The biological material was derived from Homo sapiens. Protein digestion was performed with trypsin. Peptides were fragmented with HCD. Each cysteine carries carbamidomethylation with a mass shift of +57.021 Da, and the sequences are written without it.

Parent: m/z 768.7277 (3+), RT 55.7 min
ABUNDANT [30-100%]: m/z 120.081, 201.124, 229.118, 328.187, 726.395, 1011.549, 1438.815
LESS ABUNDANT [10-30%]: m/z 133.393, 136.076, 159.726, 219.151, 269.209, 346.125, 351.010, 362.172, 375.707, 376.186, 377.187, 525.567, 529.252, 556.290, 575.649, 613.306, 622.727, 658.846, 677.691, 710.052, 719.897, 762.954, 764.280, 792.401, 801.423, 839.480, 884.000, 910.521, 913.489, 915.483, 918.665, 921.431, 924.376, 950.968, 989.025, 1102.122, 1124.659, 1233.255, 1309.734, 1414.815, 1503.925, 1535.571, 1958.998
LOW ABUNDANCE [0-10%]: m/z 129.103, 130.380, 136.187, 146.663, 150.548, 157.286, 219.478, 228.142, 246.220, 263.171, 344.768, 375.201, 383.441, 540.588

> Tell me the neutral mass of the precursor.
It is 2303.161 Da, since (m/z − 1.00728) × 3 gives that value.

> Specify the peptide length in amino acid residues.
The peptide is 22 residues long.

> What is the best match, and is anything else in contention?
- DLVFDIYEGQITAILGHSGAGK, 99%

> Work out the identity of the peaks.
120.081: imm F; 129.103: y1-H2O; 136.076: imm Y; 201.124: a2; 229.118: b2; 328.187: b3; 362.172: internal-VFD; 556.290: y6; 613.306: y7; 719.897: y15(2+); 726.395: y8; 792.401: y16-H2O(2+); 801.423: y16(2+); 839.480: y9; 910.521: y10; 915.483: y18(2+); 989.025: y19(2+); 1011.549: y11; 1124.659: y12; 1309.734: y14; 1958.998: y19-H2O

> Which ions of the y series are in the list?
y6, y7, y8, y9, y10, y11, y12, y14, y15, y16, y18 and y19.

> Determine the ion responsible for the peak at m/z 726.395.
The annotation at m/z 726.395 is y8, which stands for the last 8 residues (LGHSGAGK), charge 1+.